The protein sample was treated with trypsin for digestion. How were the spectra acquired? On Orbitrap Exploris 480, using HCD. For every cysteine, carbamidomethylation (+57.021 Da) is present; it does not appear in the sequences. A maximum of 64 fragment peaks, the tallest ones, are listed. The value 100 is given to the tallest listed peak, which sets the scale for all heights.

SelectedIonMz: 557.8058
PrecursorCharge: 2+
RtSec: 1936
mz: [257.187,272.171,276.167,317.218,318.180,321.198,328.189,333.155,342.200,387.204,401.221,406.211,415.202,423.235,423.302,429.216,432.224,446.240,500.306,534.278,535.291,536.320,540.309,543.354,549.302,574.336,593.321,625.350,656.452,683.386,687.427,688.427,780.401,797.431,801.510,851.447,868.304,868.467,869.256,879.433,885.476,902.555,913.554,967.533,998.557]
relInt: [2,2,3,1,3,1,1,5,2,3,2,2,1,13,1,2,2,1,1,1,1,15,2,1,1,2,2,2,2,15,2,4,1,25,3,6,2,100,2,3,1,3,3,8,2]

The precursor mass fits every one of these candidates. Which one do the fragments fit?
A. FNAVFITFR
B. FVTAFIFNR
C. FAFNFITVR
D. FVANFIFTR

D, sequence FVANFIFTR.

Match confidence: 0.99
Peak assignments: y2 (276.17) | b3 (318.18) | ANF internal (333.16) | y5²⁺ (342.20) | y3-NH3 (406.21) | b4-NH3 (415.20) | y3 (423.24) | b4 (432.22) | ANFI internal (446.24) | y4 (536.32) | y5 (683.39) | y6-NH3 (780.40) | y6 (797.43) | y7-NH3 (851.45) | y7 (868.47) | y8 (967.53)